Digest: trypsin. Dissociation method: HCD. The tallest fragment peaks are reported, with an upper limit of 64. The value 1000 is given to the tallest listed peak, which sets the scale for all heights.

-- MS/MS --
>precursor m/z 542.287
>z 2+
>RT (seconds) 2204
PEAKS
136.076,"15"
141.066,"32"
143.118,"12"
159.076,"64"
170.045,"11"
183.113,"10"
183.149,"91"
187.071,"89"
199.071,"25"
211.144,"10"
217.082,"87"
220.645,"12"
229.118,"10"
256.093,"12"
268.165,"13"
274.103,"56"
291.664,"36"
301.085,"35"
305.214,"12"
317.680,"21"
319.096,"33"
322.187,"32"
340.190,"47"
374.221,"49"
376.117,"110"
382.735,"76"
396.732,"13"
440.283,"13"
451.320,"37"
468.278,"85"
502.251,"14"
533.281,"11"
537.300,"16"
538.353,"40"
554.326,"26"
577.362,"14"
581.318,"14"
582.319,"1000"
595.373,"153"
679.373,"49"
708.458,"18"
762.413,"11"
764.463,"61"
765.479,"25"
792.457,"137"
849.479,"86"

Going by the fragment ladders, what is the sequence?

Precursor m/z 542.287, charge 2+, neutral mass 1082.559 Da.

b series from the N-terminal end, starting value H+ (1.007):
b1 468.278: +467.271 = Y with the terminal +304.21
b2 582.319: +114.041 = N
b3 679.373: +97.054 = P
b4 792.457: +113.084 = L/I
b5 849.479: +57.022 = G
Step from the last b ion to MH+ less water: 216.08 = a gap that fits D + T, or E + S (order open)

Combined: (tmtpro)-YNPLG<gap 216.08>. These steps give only the mass of each gap. Mass does not tell L from I, so L stands for either.

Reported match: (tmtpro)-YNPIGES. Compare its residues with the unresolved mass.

ES accounts for the 216.08 gap (calc. 216.075).
Whole peptide: calculated 1082.557 Da, measured 1082.559.

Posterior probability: 0.98
Marked peaks: 136.08 imm Y, 159.08 internal GE-CO, 183.15 internal PI-CO, 187.07 internal GE, 211.14 internal PI, 217.08 y2-H2O+, 268.17 internal PIG, 274.10 y3-H2O+, 305.21 tag ion, 440.28 a1+, 468.28 b1+, 502.25 y5+, 533.28 p-H2O++, 554.33 a2+, 582.32 b2+, 679.37 b3+, 764.46 a4+, 792.46 b4+, 849.48 b5+